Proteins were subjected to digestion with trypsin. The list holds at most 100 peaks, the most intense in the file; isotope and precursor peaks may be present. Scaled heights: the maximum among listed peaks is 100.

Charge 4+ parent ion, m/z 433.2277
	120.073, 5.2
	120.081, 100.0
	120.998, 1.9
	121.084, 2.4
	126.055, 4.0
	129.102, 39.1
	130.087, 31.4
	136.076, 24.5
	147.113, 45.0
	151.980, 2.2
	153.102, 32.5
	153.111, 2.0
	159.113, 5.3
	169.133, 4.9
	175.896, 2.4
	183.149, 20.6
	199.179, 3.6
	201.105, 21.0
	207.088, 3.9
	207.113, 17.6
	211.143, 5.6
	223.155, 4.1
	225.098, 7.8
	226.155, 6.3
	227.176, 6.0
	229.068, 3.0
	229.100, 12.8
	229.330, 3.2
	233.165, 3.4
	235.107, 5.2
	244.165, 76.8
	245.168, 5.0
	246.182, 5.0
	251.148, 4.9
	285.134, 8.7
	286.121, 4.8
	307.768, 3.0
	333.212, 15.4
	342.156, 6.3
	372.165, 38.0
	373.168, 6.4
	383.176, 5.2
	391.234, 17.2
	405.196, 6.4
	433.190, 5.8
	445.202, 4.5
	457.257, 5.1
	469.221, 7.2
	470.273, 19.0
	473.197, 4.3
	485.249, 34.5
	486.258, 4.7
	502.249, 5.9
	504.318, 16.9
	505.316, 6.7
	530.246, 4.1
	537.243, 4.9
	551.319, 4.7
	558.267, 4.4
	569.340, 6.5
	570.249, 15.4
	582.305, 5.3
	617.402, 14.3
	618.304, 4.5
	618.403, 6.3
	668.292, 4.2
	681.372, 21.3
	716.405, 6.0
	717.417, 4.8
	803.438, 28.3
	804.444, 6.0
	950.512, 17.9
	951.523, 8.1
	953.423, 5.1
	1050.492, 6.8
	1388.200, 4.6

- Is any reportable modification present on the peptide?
  None.

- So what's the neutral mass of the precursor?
  1728.882 Da; that is (m/z − 1.00728) times 4.

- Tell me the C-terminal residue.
  K = lysine.

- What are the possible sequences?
  IPPMGFHFSFVHSVK
ID confidence: 99%

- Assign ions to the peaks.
  120.08 [immonium F], 121.08 [immonium F M+1], 129.10 [y1-H2O], 130.09 [y1-NH3], 147.11 [y1], 183.15 [a2], 211.14 [b2], 246.18 [y2], 286.12 [internal PMG], 333.21 [y3], 342.16 [internal GFH], 383.18 [internal PPMG], 433.19 [internal PMGF], 470.27 [y4], 473.20 [internal MGFH], 530.25 [internal PPMGF], 569.34 [y5], 570.25 [internal PMGFH], 716.41 [y6], 803.44 [y7], 804.44 [y7 M+1], 950.51 [y8], 951.52 [y8 M+1]
Probable co-eluting peptide: YAHIPVILFPK, charge 3, m/z 433.26; its peaks: 235.11 [b2], 244.17 [y2], 372.17 [b3], 391.23 [y3], 485.25 [b4], 504.32 [y4], 582.31 [b5], 617.40 [y5], 681.37 [b6]